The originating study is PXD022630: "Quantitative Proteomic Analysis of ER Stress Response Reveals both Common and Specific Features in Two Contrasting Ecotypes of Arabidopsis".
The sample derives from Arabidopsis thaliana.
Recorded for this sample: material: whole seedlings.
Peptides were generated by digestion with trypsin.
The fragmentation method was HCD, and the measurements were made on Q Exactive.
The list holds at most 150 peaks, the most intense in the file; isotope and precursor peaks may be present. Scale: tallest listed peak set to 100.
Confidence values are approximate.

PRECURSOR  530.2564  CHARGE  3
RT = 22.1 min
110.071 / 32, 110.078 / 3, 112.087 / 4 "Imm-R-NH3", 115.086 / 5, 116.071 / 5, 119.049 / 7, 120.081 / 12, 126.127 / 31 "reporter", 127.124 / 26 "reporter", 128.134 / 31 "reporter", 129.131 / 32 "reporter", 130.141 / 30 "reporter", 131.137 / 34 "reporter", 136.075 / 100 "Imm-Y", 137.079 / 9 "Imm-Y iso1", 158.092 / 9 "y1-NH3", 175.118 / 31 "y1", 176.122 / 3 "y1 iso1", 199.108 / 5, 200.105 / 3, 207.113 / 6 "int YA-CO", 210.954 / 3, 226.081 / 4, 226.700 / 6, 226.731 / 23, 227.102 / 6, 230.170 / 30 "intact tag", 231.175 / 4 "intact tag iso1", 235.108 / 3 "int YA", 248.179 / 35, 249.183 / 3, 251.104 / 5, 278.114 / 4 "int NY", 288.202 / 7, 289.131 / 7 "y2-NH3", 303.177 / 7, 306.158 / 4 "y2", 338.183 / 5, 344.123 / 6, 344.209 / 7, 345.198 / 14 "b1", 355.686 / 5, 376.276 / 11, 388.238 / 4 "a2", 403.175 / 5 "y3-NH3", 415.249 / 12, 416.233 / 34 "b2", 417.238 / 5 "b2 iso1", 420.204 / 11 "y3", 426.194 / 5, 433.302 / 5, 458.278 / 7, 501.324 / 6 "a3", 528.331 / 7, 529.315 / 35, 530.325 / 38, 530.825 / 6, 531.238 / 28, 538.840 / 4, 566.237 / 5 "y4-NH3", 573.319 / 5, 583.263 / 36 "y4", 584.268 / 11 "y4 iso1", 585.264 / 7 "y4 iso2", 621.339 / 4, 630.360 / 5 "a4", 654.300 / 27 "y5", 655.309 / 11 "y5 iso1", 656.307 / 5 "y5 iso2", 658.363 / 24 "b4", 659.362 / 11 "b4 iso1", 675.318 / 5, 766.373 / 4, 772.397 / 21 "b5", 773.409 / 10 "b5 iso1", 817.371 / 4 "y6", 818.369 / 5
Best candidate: (+229.16)-N(+0.98)ALENYAYNMR
Confidence in the match: 0.70
Not ruled out: (+229.16)-NALEN(+0.98)YAYNMR 0.20
The doubt is over which residue is modified.
Observed mass: 1587.747 Da